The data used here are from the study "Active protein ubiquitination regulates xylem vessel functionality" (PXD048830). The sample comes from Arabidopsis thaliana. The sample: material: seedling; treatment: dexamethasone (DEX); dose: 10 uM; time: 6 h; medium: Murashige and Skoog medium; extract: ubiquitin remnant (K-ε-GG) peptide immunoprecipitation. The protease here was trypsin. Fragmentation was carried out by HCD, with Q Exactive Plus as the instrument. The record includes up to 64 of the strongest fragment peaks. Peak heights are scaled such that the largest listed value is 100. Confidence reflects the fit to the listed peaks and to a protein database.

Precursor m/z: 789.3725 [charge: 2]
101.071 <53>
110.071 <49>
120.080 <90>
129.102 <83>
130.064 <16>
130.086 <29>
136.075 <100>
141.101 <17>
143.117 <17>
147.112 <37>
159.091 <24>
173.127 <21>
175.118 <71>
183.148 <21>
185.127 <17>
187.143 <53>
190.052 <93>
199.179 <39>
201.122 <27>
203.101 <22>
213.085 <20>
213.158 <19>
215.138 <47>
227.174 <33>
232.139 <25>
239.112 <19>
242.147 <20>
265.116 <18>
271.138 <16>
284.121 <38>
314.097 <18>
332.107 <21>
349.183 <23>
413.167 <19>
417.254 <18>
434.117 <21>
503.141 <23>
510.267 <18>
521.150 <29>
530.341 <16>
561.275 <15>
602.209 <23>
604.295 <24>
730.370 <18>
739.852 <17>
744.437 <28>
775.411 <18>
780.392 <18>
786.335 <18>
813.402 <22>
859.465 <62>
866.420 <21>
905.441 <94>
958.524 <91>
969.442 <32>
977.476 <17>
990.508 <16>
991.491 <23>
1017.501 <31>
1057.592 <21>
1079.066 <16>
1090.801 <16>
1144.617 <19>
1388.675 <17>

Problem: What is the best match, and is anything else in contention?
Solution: (+42.01)-M(+15.99)EDSVVDDVIK(+114.04)R
How sure: 0.90

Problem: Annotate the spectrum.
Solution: 175.118 y1, 417.254 y2, 530.341 y3, 744.437 y5, 859.465 y6, 958.524 y7, 1057.592 y8, 1144.617 y9, 1388.675 y11, 190.052 b1, 434.117 b3, 521.150 b4, 503.141 b4-H2O, 602.209 b5-H2O, 314.097 internal EDS-H2O, 332.107 internal EDS

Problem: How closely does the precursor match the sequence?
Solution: That is an error of -6.2 ppm, since the calculated m/z is 789.3774.

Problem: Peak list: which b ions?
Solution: b1, b3 and b4.

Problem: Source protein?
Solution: Serine/threonine-protein phosphatase PP1 isozyme 3 (TOPP3, P48483), residues 1 to 12; number of other genes with the same peptide: 1.

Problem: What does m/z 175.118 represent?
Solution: The peak at m/z 175.118 belongs to y1, i.e. the last residue (R), charge 1+.